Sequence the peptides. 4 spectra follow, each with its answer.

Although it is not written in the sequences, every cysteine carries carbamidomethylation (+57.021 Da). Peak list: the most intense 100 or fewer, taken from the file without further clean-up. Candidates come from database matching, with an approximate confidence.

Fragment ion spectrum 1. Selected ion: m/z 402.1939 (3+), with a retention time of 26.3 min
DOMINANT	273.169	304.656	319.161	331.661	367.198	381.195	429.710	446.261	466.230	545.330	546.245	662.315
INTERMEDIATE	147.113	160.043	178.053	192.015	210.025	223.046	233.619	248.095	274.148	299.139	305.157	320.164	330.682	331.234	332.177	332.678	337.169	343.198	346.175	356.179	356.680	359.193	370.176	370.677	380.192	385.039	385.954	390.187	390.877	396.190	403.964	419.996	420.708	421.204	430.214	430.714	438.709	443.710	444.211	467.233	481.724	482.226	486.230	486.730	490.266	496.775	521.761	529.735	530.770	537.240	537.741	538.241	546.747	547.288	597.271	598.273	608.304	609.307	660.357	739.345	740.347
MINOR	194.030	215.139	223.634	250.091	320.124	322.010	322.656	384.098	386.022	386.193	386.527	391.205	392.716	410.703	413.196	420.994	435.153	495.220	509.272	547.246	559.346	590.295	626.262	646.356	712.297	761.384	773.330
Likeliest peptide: LEHLDMFGDK (confident, 99%)
Monoisotopic mass: 1203.5594 Da
Mass error: +0.4 ppm
Order not shown by the fragments: G8-D9
Peak identities:
ion	m/z
y1	147.113
a2	215.139
y4++	233.619
y5++	299.139
b5++	304.656
b5++ isotope	305.157
y3	319.161
internal FGD	320.124
y3 isotope	320.164
b6++	370.176
b6++ isotope	370.677
b3	380.192
precursor-H2O+++	396.190
y7++	413.196
b7++	443.710
b7++ isotope	444.211
y4	466.230
y4 isotope	467.233
y8++	481.724
y8++ isotope	482.226
internal EHLD	495.220
b9++	529.735
y9-H2O++	537.240
y9-H2O++ isotope	537.741
y9-H2O++ 2nd isotope	538.241
y9++	546.245
y9++ isotope	546.747
y9++ 2nd isotope	547.246
b5-H2O	590.295
y5	597.271
y5 isotope	598.273
b5	608.304
b5 isotope	609.307
y6	712.297
b6	739.345
b6 isotope	740.347

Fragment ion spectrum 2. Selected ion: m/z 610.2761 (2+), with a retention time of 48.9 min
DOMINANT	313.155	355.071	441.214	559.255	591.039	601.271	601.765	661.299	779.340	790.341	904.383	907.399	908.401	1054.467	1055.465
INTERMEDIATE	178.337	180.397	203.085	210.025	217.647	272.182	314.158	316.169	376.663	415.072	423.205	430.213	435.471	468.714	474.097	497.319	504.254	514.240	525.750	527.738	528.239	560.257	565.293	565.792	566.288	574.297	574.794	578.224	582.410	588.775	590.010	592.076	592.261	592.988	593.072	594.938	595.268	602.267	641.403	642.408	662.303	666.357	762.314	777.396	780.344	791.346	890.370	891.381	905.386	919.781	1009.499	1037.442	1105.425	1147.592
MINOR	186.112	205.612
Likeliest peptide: AMLNEGYQFF (confident, 99%)
Monoisotopic mass: 1218.5379 Da
Mass error: -0.2 ppm
Order not shown by the fragments: A1-M2, G6-Y7
Peak identities:
ion	m/z
b2	203.085
y2	313.155
y2 isotope	314.158
b3	316.169
y3-H2O	423.205
b4	430.213
y3	441.214
b5	559.255
b5 isotope	560.257
precursor-H2O++	601.271
precursor-NH3++	601.765
precursor-NH3++ isotope	602.267
y5	661.299
y5 isotope	662.303
b7-NH3	762.314
b7	779.340
b7 isotope	780.344
y6	790.341
y6 isotope	791.346
b8-NH3	890.370
b8-NH3 isotope	891.381
y7	904.383
y7 isotope	905.386
b8	907.399
b8 isotope	908.401
b9-NH3	1037.442
b9	1054.467
b9 isotope	1055.465

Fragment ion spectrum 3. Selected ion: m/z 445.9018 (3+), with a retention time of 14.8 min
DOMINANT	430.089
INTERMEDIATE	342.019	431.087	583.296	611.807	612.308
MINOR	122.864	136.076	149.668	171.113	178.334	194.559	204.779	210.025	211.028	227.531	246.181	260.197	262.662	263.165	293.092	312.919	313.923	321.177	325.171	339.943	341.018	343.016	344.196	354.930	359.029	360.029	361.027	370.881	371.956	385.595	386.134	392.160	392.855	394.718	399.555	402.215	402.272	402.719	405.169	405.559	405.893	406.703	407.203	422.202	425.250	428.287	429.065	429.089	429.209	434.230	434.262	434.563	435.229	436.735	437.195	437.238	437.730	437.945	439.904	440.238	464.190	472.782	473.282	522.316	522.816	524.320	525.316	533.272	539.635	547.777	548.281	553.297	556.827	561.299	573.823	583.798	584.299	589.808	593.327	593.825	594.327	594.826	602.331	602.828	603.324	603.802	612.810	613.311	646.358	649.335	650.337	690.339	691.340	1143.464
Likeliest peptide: IGAYQIENDGKK (probable, 90%)
Monoisotopic mass: 1334.6830 Da
Mass error: +0.4 ppm
Order not shown by the fragments: Y4-Q5, N8-K12
Peak identities:
ion	m/z
Imm-Y	136.076
b2	171.113
y7++	402.215
precursor-H2O+++	439.904
precursor-H2O+++ isotope	440.238
b5	533.272
y9++	547.777
y9++ isotope	548.281
y5	561.299
y10++	583.296
y10++ isotope	583.798
y10++ 2nd isotope	584.299
y11++	611.807
y11++ isotope	612.308
y11++ 2nd isotope	612.810
y11++ 3rd isotope	613.311
b6	646.358
y6	690.339
y6 isotope	691.340

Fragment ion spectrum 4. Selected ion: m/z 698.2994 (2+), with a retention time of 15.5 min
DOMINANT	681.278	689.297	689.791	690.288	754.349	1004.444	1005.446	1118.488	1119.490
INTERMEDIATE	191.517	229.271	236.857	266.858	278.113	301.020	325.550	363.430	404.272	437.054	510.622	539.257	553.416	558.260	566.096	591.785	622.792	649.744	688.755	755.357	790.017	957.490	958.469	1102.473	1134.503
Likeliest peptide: NYNSYNTNSYR (probable, 85%); else anything else (unlikely, 15%)
Monoisotopic mass: 1394.5851 Da
Mass error: -0.6 ppm
Order not shown by the fragments: N1-Y2, S4-Y5, N6-T7, N8-R11
Peak identities:
ion	m/z
b2	278.113
y4	539.257
precursor-H2O++	689.297
precursor-NH3++	689.791
precursor-NH3++ isotope	690.288
y6	754.349
y6 isotope	755.357
y8	1004.444
y8 isotope	1005.446
y9	1118.488
y9 isotope	1119.490

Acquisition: Material from Staphylococcus aureus was analysed. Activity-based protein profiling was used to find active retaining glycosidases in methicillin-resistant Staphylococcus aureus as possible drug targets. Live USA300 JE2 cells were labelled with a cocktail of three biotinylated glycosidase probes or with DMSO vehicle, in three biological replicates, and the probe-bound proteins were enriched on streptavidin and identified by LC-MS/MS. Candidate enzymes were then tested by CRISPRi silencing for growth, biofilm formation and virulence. Live cells labelled with biotinylated probes (2 µM) or DMSO, lysed in RIPA, streptavidin enrichment, on-bead trypsin digestion, C18 cleanup; nanoLC C18 60 min gradient, Orbitrap Exploris 480 DDA Top20; Proteome Discoverer 2.5. The proteins were cleaved with trypsin. Fragment ions were generated by CID.